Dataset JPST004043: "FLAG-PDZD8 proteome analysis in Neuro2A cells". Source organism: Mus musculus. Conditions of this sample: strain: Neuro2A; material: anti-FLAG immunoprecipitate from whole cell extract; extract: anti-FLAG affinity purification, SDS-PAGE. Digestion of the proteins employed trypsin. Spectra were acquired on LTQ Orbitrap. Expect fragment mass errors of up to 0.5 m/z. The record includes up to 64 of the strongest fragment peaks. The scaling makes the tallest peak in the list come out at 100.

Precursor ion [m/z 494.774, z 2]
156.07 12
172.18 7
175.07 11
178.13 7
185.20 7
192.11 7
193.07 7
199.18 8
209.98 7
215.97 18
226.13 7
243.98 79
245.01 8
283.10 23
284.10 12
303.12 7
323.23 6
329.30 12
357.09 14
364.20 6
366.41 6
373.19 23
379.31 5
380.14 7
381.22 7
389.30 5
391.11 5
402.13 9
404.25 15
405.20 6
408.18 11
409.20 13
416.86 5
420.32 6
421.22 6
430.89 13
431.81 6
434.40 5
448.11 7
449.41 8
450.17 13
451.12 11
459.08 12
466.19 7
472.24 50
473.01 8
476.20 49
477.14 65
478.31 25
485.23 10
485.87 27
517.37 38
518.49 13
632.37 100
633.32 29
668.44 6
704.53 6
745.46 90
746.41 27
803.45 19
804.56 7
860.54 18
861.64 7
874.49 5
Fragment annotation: 175.07 is y1; 303.12 is y2; 404.25 is y3; 517.37 is y4; 632.37 is y5; 745.46 is y6; 373.19 is y6^2+; 860.54 is y7; 430.89 is y7^2+; 243.98 is b2; 357.09 is b3; 472.24 is b4; 226.13 is b2-H2O; 668.44 is b6-H2O; 329.30 is a3; 485.87 is p-H2O^2+; 405.20 is y3 13C; 518.49 is y4 13C; 633.32 is y5 13C; 746.41 is y6 13C; 861.64 is y7 13C
Proposed sequence: (+57.02)-ADIDLTKR
Chance of being right: 85%
Other candidates: other, probability 15%
Mods: carbamidomethylation on the N-terminus
Share of listed intensity explained: 55%
Backbone bonds with an ion: 7 of 7
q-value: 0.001
Precursor neutral mass: 987.533 Da